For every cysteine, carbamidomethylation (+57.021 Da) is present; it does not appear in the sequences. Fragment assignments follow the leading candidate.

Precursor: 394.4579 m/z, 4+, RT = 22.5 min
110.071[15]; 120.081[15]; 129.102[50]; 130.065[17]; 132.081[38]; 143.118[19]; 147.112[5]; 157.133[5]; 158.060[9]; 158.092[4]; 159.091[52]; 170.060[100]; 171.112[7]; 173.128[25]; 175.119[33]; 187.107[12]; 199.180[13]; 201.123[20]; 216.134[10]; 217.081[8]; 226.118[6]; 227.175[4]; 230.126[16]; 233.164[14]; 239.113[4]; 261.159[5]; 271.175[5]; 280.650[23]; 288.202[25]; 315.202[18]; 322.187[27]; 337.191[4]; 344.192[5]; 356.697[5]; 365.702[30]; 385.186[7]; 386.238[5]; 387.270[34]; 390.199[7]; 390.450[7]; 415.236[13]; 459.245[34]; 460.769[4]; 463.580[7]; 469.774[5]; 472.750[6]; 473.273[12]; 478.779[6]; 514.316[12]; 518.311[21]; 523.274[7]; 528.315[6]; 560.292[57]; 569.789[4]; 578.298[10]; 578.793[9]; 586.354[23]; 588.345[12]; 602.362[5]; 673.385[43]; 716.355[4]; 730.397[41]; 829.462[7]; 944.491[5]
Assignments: [(110.07, "immonium H"), (120.08, "immonium F"), (143.12, "int(GI-CO)"), (158.09, "y1-NH3"), (159.09, "immonium W"), (171.11, "int(GI)"), (175.12, "y1"), (216.13, "int(SK)"), (217.08, "int(TD)"), (230.13, "y3++"), (239.11, "int(TH)"), (280.65, "y4++"), (322.19, "y2"), (337.19, "y5++"), (344.19, "int(SKQ)"), (356.70, "y6-H2O++"), (365.70, "y6++"), (385.19, "b3-NH3"), (390.20, "parent-NH3++++"), (390.45, "parent-NH3++++ iso1"), (415.24, "y7++"), (459.25, "y3"), (463.58, "y12+++"), (472.75, "y8++"), (523.27, "y9++"), (560.29, "y4"), (578.30, "y10-H2O++"), (578.79, "y10-NH3++"), (730.40, "y6"), (829.46, "y7"), (944.49, "y8")]
Sequence: WSKQTDVGITHFR [very strong]
PTMs: none; Matched intensity: 46%

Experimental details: Sample: Homo sapiens. Conditions of this sample: strain: HEK293T; material: cells. The enzyme used for digestion was trypsin. Peptides were fragmented with HCD.